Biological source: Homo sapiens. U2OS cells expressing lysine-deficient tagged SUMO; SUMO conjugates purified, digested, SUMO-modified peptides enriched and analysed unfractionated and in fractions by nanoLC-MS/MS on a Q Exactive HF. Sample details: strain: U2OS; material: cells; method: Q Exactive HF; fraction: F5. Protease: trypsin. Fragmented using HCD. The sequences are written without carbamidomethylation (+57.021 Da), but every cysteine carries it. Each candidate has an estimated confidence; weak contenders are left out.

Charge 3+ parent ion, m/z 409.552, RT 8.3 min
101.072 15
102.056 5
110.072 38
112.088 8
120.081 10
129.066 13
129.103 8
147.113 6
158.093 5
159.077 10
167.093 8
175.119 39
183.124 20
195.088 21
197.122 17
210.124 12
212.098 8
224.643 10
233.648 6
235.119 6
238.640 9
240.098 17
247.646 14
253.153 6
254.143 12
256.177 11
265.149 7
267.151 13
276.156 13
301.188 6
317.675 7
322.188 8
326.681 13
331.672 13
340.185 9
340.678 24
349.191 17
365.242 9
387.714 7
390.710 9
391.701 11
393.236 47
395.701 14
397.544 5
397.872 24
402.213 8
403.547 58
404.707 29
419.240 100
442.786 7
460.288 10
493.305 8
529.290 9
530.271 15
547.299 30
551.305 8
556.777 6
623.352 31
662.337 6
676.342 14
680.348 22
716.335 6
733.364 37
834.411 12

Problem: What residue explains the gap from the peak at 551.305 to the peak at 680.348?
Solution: Between the peaks lies a gap of 129.043, matching glutamate (E), for which the residue mass is 129.043.

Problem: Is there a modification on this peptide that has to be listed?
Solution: No.

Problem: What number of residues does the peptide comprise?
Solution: 10 residues in total.

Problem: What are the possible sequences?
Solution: RVHTGEQPFR
How sure: 99%

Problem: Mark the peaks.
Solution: immonium Q 101.072; immonium E 102.056; immonium H 110.072; immonium R-NH3 112.088; b2-NH3²⁺ 120.081; y1-NH3 158.093; int TG 159.077; y1 175.119; b3²⁺ 197.122; y3²⁺ 210.124; b4-H2O²⁺ 238.640; b4²⁺ 247.646; b2 256.177; b5-H2O²⁺ 267.151; b5²⁺ 276.156; y2 322.188; b6-H2O²⁺ 331.672; b6²⁺ 340.678; a3 365.242; b3 393.236; b7-H2O²⁺ 395.701; y3-NH3 402.213; p-H2O³⁺ 403.547; b7²⁺ 404.707; y3 419.240; y4-H2O 529.290; y4-NH3 530.271; y4 547.299; b5 551.305; b6-H2O 662.337; y5 676.342; b6 680.348; y6-NH3 716.335; y6 733.364; y7 834.411

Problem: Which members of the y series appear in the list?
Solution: y1, y2, y3, y4, y5, y6 and y7.

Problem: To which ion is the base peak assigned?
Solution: mz=419.240; ion=y3; description=the last 3 residues (PFR), charge 1+

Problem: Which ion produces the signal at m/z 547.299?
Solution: It is y4 at m/z 547.299: the last 4 residues (QPFR), charge 1+.